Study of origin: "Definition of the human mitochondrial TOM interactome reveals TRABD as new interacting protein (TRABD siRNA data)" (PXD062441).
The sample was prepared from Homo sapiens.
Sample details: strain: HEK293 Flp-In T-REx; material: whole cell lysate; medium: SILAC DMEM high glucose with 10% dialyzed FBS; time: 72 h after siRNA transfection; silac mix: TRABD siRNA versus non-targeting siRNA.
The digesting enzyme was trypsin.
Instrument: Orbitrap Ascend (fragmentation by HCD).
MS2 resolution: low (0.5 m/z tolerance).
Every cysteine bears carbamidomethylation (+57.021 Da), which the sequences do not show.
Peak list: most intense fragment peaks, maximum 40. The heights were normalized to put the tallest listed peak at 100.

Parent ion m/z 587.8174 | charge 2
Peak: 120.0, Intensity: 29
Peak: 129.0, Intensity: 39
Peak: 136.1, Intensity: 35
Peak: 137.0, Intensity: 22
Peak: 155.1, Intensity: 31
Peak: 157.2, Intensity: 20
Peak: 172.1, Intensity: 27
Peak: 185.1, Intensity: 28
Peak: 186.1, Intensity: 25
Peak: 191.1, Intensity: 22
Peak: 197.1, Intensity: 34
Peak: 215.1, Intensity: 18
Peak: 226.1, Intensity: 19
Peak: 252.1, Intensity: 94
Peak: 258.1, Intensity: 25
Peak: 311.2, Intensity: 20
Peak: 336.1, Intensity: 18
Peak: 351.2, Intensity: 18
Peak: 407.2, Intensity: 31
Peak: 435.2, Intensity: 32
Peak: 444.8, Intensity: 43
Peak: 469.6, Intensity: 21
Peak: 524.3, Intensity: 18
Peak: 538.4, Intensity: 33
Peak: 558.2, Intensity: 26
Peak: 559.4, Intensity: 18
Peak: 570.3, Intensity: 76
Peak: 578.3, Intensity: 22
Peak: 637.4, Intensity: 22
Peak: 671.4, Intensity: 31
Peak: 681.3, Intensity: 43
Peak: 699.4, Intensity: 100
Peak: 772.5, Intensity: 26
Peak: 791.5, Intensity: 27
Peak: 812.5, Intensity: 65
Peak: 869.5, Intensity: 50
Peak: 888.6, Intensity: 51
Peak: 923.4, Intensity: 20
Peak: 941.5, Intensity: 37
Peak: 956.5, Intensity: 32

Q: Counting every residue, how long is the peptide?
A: It contains 11 residues.

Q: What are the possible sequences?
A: GNDPNVNIVPK[Label:13C(6)15N(2)] - 99%

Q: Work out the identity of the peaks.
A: 252.1 y2; 888.6 y8; 444.8 y8^2; 155.1 y1 or b2-17; 172.1 b2; 791.5 y7; 578.3 y5; 923.4 b9; 351.2 y3

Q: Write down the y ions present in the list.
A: y2, y3, y5, y7 and y8.